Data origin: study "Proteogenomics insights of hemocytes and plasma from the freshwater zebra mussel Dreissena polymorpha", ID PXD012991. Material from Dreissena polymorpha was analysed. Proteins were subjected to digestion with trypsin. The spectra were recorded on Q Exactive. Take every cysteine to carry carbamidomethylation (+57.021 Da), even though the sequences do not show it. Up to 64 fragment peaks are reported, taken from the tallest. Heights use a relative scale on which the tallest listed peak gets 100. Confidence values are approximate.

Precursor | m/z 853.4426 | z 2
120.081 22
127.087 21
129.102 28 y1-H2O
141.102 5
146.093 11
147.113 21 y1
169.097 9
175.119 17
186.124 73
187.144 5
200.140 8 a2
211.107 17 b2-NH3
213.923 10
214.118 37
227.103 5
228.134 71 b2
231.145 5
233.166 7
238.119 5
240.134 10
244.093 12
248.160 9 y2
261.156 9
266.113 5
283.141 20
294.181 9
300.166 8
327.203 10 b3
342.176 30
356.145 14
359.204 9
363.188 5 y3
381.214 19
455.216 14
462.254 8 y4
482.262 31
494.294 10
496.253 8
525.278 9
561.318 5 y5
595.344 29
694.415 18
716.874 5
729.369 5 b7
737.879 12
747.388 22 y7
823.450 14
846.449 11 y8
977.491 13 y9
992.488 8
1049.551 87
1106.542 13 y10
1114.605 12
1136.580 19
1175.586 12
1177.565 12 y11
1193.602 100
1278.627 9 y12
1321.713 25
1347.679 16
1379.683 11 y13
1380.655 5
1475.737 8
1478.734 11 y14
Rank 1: VQVTTAEMVGEVVDTK
Reliability: probable
Modified residues: none; Elemental formula: C72H124N18O27S; Precursor error: +6.0 ppm; Bond coverage: 13 of 15; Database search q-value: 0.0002; Protein match: Mitochondrial proton/calcium exchanger protein (DPMN_163735, A0A9D4ETU7); Residues: 491-506; Organism: Dreissena polymorpha; Observed mass: 1704.871 Da; Order not fixed by the main ion series: V1-Q2, G10-E11